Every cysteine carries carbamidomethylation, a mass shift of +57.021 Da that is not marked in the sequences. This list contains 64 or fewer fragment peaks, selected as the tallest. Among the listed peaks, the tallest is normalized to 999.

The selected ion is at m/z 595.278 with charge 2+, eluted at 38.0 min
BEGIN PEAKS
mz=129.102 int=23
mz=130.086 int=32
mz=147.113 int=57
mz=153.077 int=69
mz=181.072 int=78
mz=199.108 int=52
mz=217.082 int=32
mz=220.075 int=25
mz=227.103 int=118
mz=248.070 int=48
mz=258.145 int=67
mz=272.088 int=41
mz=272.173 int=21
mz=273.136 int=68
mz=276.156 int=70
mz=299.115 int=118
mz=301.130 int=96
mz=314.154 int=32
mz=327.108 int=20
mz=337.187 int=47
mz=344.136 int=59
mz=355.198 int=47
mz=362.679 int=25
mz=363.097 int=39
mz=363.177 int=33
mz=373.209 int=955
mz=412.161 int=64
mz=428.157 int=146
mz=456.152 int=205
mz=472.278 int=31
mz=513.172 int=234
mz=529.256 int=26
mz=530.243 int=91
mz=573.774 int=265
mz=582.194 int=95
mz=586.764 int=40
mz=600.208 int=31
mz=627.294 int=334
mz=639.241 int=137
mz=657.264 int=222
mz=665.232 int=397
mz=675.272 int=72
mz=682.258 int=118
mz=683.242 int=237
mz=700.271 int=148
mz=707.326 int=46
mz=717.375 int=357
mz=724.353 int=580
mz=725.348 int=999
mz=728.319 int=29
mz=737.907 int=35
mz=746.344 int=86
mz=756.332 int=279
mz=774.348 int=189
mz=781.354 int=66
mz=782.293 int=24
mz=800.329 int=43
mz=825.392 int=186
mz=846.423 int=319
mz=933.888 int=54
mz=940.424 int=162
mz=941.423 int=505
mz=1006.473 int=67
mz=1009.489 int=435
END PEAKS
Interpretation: (carb)-HYEGSTVPEK (fairly confident, 90%)
Modified residues: carbamylation on the N-terminus; Formula: C51H76N14O19; Backbone bonds with an ion: 7 of 9; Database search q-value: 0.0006; Source protein: Haptoglobin (HP, P00738); Location: 312-321; Taxon: Homo sapiens; Precursor neutral mass: 1188.541 Da; Order not shown by the fragments: G4-T6
Identified fragments: 147.11 -> y1+ +K, 276.16 -> y2+ +E, 373.21 -> y3+ +P, 472.28 -> y4+ +V, 717.38 -> y7+ +GST, 846.42 -> y8+ +E, 1009.49 -> y9+ +Y, 181.07 -> b1+ +(carb)-H, 344.14 -> b2+ +Y, 129.10 -> y1-H2O+, 130.09 -> y1-NH3+, 258.15 -> y2-H2O+, 355.20 -> y3-H2O+, 700.27 -> b6-H2O+, 153.08 -> a1+, 586.76 -> parent-NH3++

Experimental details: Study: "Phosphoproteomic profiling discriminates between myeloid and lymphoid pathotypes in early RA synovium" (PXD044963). The sample under study is from Homo sapiens. Sample conditions: material: synovial tissue biopsy; clinical group: rheumatoid arthritis, myeloid pathotype; treatment: none (treatment-naive); extract: total proteome. Proteolysis was carried out with trypsin. Tandem mass spectra were obtained on Q Exactive.